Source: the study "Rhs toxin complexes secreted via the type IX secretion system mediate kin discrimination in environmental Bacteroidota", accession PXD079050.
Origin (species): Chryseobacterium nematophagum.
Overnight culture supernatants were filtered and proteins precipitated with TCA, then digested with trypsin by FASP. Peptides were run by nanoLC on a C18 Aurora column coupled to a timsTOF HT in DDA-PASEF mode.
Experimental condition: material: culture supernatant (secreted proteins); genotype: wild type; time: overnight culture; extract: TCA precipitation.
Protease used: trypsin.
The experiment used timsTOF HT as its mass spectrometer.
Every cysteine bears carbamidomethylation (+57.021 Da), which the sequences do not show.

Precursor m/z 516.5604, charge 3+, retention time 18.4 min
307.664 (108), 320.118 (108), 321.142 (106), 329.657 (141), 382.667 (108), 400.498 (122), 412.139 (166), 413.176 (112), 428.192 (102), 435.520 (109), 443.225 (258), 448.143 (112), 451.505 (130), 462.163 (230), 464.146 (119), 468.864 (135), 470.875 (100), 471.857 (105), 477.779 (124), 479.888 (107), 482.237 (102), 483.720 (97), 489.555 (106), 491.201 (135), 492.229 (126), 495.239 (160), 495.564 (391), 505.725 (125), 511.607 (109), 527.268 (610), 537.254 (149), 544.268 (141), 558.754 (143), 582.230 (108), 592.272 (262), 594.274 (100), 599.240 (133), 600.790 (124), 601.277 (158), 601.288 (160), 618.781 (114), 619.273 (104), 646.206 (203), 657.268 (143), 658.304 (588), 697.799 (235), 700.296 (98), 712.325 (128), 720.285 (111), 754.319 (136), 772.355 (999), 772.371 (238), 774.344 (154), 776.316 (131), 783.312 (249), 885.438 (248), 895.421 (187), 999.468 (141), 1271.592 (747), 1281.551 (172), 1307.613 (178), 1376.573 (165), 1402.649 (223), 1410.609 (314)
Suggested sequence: M(+15.99)EANSNLNMNHTR 0.99
Modifications: oxidation on M1
Theoretical neutral mass: 1546.6617 Da
Explained intensity: 43%
Neutral mass: 1546.659 Da
Peak assignments:
y5-NH3 2+: 321.142
y5 2+: 329.657
y7 2+: 443.225
b4: 462.163
y4: 527.268
y10-NH3 2+: 592.272
b6-CH4SO: 599.240
y10 2+: 600.790
y10 2+ M+1: 601.288
b6-NH3: 646.206
y5: 658.304
b7-CH4SO: 712.325
y6: 772.355
b7: 776.316
y7: 885.438
y8: 999.468
y11: 1271.592